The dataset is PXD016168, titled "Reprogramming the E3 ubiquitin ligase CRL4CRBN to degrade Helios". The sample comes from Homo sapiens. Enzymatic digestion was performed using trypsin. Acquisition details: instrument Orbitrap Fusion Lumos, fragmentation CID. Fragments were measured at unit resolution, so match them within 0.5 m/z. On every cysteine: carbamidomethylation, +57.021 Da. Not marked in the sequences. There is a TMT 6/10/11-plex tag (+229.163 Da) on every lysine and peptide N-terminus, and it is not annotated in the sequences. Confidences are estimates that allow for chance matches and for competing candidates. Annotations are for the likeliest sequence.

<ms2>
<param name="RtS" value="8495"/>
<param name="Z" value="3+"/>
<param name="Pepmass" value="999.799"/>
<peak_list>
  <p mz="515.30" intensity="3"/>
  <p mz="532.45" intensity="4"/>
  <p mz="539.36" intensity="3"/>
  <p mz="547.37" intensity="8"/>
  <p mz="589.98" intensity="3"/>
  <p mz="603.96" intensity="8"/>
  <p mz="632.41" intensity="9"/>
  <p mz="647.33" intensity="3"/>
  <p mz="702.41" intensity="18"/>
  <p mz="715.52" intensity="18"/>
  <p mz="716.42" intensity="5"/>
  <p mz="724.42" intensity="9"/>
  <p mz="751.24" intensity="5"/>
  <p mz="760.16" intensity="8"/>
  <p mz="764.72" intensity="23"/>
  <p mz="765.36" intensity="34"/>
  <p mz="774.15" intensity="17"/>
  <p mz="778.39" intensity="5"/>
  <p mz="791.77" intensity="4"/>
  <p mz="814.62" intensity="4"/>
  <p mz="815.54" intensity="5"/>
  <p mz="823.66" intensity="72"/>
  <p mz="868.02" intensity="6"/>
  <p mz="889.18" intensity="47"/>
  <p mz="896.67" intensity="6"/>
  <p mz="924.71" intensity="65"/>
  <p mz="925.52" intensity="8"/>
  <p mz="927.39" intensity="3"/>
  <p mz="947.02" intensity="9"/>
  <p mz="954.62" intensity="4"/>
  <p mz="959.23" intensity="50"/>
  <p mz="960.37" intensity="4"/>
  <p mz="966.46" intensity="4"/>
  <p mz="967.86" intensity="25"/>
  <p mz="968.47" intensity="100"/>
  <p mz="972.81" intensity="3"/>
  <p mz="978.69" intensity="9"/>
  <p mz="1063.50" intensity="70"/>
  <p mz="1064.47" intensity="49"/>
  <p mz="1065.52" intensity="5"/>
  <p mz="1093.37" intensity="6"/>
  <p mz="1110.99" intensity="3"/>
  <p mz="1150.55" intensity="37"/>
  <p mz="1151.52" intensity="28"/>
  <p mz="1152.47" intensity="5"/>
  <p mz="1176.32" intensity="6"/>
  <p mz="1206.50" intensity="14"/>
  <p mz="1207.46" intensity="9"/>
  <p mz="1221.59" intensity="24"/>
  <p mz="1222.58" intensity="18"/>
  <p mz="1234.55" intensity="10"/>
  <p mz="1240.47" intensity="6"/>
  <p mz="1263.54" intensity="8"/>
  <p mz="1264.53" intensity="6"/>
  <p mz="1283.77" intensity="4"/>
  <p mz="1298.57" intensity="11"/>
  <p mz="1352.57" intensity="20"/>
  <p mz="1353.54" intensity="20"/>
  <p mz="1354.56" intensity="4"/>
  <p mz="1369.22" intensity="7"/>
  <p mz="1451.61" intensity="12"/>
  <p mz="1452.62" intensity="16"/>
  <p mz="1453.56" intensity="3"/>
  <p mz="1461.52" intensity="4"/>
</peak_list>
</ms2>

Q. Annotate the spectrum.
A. 647.33: y6; 778.39: y7; 966.46: y9; 1063.50: y10; 1150.55: y11; 1221.59: y12; 1352.57: y13; 1451.61: y14; 868.02: y17^2+; 896.67: y18^2+; 1093.37: b7; 547.37: b7^2+; 1206.50: b8; 603.96: b8^2+; 1263.54: b9; 632.41: b9^2+; 724.42: b11^2+; 774.15: b12^2+; 823.66: b13^2+; 889.18: b14^2+; 924.71: b15^2+; 967.86: b16^2+; 1283.77: b22^2+; 1064.47: y10 M+1; 1151.52: y11 M+1; 1207.46: b8 M+1; 1222.58: y12 M+1; 1264.53: b9 M+1; 1353.54: y13 M+1

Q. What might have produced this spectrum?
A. SM(+15.99)DHFDDIGPSVVMASPGMMQSGLSR (99%)

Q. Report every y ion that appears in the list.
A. y6, y7, y9, y10, y11, y12, y13, y14, y17 and y18.